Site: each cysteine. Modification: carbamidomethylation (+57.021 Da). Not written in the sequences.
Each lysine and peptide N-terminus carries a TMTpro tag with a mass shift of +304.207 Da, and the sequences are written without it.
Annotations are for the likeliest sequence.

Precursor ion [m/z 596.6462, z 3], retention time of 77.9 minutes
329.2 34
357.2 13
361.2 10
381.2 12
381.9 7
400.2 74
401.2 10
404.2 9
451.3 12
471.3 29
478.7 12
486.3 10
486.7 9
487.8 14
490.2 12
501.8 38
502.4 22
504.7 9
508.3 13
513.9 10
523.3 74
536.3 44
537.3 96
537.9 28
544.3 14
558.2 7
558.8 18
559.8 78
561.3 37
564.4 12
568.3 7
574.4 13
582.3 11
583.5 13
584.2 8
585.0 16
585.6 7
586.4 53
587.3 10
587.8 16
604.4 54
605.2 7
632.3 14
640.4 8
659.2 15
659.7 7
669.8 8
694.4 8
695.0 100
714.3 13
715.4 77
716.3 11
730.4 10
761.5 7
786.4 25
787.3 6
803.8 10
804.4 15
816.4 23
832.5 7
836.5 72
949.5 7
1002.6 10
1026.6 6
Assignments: 400.2 -> y3+; 471.3 -> y4+; 586.4 -> y5+; 715.4 -> y6+; 786.4 -> y7+; 486.7 -> y8++; 544.3 -> y9++; 404.2 -> b1+; 604.4 -> b3+; 816.4 -> b5+; 1002.6 -> b6+; 501.8 -> b6++; 537.3 -> b7++; 659.2 -> b9++; 695.0 -> b10++; 568.3 -> y5-H2O+; 640.4 -> y11-H2O++; 401.2 -> y3+ isotope; 587.3 -> y5+ isotope; 605.2 -> b3+ isotope; 716.3 -> y6+ isotope; 787.3 -> y7+ isotope
Sequence: VSLPDWAEDAPQR
Estimated confidence: very strong
Mods: only the fixed ones
Elemental formula: C73[13C]7H123N19[15N]2O25
Error: -0.4 ppm
Backbone bonds with an ion: 9 of 12
Source protein: Putative peptidase (KY5_4292c, A0A291QBY5)
Organism: Streptomyces formicae
Neutral mass: 1786.917 Da
Residues whose order the peaks leave open: S2-L3, P11-R13

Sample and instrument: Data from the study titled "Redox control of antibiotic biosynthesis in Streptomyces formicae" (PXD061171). In terms of species, the sample is from Streptomyces formicae. Conditions of this sample: material: whole-cell biomass; medium: SFM agar; time: 5 days growth. Digestion enzyme: trypsin. MS2 spectra: CID, acquired on Orbitrap Eclipse. Low-resolution MS/MS; allow 0.5 m/z on fragment masses.